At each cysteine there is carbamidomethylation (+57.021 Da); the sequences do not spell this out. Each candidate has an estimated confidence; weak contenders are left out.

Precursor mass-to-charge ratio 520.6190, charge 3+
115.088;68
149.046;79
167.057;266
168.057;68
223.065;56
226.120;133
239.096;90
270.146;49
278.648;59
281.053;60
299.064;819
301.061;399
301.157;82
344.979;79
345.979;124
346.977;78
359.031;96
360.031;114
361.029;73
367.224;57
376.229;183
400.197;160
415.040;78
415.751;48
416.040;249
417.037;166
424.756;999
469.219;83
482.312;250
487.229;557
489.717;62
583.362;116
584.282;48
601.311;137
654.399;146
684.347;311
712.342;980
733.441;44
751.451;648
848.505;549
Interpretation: RQDSPQPPATPLPR [0.99]
Modifications: none
Formula: C67H110N22O21
Theoretical neutral mass: 1558.8216 Da
Precursor error: +8.7 ppm
Matched intensity: 62%
Protein match: Protein FAM161B (FAM161B, Q96MY7)
Protein positions: 423-436
Ion assignments:
115.088;68 none
149.046;79 none
167.057;266 none
168.057;68 none
223.065;56 none
226.120;133 internal PQ
239.096;90 none
270.146;49 internal PAT
278.648;59 none
281.053;60 none
299.064;819 none
301.061;399 none
301.157;82 none
344.979;79 none
345.979;124 none
346.977;78 none
359.031;96 none
360.031;114 none
361.029;73 none
367.224;57 y7-H2O^2+
376.229;183 y7^2+
400.197;160 b3
415.040;78 none
415.751;48 y8-H2O^2+
416.040;249 none
417.037;166 none
424.756;999 y8^2+
469.219;83 b4-H2O
482.312;250 y4
487.229;557 b4
489.717;62 none
583.362;116 y5
584.282;48 b5
601.311;137 none
654.399;146 y6
684.347;311 a6
712.342;980 b6
733.441;44 y7-H2O
751.451;648 y7
848.505;549 y8

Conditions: The biological source of the sample is Homo sapiens. The digesting enzyme was trypsin. Tandem mass spectra were obtained by HCD.